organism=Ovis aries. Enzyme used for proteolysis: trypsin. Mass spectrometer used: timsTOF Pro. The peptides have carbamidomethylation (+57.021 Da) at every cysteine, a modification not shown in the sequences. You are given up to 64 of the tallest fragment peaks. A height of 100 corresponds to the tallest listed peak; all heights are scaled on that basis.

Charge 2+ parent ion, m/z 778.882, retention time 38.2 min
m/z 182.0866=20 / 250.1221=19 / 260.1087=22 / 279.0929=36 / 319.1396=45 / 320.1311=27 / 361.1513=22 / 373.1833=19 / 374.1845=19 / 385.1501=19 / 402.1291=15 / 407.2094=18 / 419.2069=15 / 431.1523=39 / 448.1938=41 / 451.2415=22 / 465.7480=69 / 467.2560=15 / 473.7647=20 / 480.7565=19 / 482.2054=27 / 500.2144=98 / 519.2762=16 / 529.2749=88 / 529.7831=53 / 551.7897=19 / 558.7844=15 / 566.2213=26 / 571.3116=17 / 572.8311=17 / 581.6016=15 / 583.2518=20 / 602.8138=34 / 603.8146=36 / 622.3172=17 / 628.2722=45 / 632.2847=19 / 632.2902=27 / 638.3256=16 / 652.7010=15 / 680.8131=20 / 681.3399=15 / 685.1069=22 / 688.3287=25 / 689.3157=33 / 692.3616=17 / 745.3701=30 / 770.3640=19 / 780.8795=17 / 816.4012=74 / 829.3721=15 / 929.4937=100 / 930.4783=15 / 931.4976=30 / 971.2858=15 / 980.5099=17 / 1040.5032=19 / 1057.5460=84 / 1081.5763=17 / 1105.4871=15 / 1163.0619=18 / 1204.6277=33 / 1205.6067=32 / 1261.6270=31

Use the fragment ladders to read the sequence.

Since the precursor at m/z 778.882 has charge 2+, its neutral mass is 1555.749 Da.

With water plus a proton (19.018) as the starting point, the y ladder from the C-terminus reads:
y(n) 500.2144: +481.1966 = a gap that this step does not resolve
y(n) 628.2722: +128.0578 = Q
y(n) 1081.5763: +453.3041 = a gap that this step does not resolve
Last y ion to MH+: 475.18 = a gap that this step does not resolve

The b series goes from the N-terminus, and its starting value is a proton (1.007):
b2 260.1087: +259.1014 = maybe C(+57.02) + V, or M + Q; order not shown
b3 361.1513: +101.0426 = T
b5 632.2847: +271.1334 = maybe D + R; order not shown
b6 745.3701: +113.0854 = L/I
b7 816.4012: +71.0311 = A
b8 929.4937: +113.0925 = L/I
b9 1057.5460: +128.0523 = Q
b10 1204.6277: +147.0817 = F
Going from the last b ion to the whole peptide (MH+ minus water): 334.12 = a gap that this step does not resolve

Across the two ladders, b 361.1513 to the complement of y 1081.5763: 115.04 = D
Across the two ladders, b 632.2847 to the complement of y 1081.5763: 156.10 = R

From these steps alone: (259.1014 Da)TDRLALQF(334.12 Da). L = Leu or Ile.

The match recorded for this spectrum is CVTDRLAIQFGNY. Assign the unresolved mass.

The gap of 259.1014 is C[Carbamidomethyl]V, calculated 259.099.
The gap of 334.12 is GNY, calculated 334.128.
Its calculated mass is 1555.745 Da, and the precursor gives 1555.749.

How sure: 0.99
Annotated peaks: 260.1087 [b2]; 279.0929 [y2-17]; 319.1396 [int(FGN)]; 361.1513 [b3]; 373.1833 [b6^2]; 482.2054 [y4-18]; 500.2144 [y4]; 529.2749 [b9^2]; 602.8138 [b10^2]; 622.3172 [b11-18^2]; 628.2722 [y5]; 632.2847 [b5]; 745.3701 [b6]; 770.3640 [precursor-17^2]; 816.4012 [b7]; 929.4937 [b8]; 1040.5032 [b9-17]; 1057.5460 [b9]; 1081.5763 [y9]; 1204.6277 [b10]; 1261.6270 [b11]